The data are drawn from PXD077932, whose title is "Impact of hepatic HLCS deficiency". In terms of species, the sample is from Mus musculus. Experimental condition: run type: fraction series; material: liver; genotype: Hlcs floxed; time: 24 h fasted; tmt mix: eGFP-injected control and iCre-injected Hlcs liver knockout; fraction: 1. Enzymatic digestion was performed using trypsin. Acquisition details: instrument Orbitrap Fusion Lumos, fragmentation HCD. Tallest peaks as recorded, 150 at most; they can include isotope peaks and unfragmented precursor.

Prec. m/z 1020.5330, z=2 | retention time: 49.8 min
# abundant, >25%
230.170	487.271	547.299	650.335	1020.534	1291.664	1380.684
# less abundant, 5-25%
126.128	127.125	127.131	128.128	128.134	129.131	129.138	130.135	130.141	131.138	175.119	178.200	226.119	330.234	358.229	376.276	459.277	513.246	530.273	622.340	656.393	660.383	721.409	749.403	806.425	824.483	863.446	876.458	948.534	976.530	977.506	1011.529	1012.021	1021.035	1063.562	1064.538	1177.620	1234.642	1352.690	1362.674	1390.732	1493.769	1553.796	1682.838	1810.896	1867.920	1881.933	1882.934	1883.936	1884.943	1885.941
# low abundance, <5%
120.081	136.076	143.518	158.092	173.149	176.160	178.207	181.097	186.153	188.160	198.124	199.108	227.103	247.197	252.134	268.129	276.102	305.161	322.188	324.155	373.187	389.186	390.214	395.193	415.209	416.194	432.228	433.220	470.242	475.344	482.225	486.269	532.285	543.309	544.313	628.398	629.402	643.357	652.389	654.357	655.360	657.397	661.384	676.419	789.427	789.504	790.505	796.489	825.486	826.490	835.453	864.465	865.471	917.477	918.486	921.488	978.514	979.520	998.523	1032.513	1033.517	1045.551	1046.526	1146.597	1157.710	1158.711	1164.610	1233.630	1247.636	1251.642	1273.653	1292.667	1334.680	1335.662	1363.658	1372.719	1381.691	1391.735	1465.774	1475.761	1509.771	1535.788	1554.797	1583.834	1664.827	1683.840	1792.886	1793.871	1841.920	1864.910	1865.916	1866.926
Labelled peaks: 175.119 y1 +R, 322.188 y2 +F, 547.299 y4 +PQ, 660.383 y5 +I, 789.427 y6 +E, 876.458 y7 +S, 977.506 y8 +T, 1064.538 y9 +S, 1177.620 y10 +L, 1234.642 y11 +G, 1291.664 y12 +G, 1390.732 y13 +V, 1553.796 y14 +Y, 1682.838 y15 +E, 358.229 b1 +[+229.1629]-Q, 487.271 b2 +E, 650.335 b3 +Y, 749.403 b4 +V, 806.425 b5 +G, 863.446 b6 +G, 976.530 b7 +L, 1063.562 b8 +S, 1164.610 b9 +T, 1251.642 b10 +S, 1380.684 b11 +E, 1493.769 b12 +I, 158.092 y1-NH3, 305.161 y2-NH3, 433.220 y3-NH3, 530.273 y4-NH3, 643.357 y5-NH3, 1273.653 y12-H2O, 1372.719 y13-H2O, 1535.788 y14-H2O, 1664.827 y15-H2O, 470.242 b2-NH3, 1045.551 b8-H2O, 1046.526 b8-NH3, 1146.597 b9-H2O, 1233.630 b10-H2O, 1362.674 b11-H2O, 1363.658 b11-NH3, 1475.761 b12-H2O, 330.234 a1, 459.277 a2, 622.340 a3, 721.409 a4, 835.453 a6, 948.534 a7, 1352.690 a11, 1465.774 a12, 1011.529 p-H2O++, 1020.534 p++, 198.124 internal PQ-CO, 226.119 internal PQ, 373.187 internal PQF, 486.269 internal IPQF, 120.081 imm. F, 136.076 imm. Y, 230.170 tag ion, 126.128 reporter, 127.125 reporter, 127.131 reporter, 128.128 reporter, 128.134 reporter, 129.131 reporter, 129.138 reporter, 130.135 reporter, 130.141 reporter, 131.138 reporter, 661.384 y5 13C, 978.514 y8 13C, 979.520 y8 13C2, 1021.035 p++ 13C, 1292.667 y12 13C, 1381.691 b11 13C, 1391.735 y13 13C, 1554.797 y14 13C, 1683.840 y15 13C
Candidate: [+229.1629]-QEYVGGLSTSEIPQFR
Conf.: 99%
Molecular formula: C88[13C]4H143N22[15N]O29
Calculated monoisotopic mass: 2039.0527 Da
Precursor mass error: -0.6 ppm
Bonds covered: 14 of 15
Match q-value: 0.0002
Protein's organism: Mus musculus
Measured neutral mass: 2039.051 Da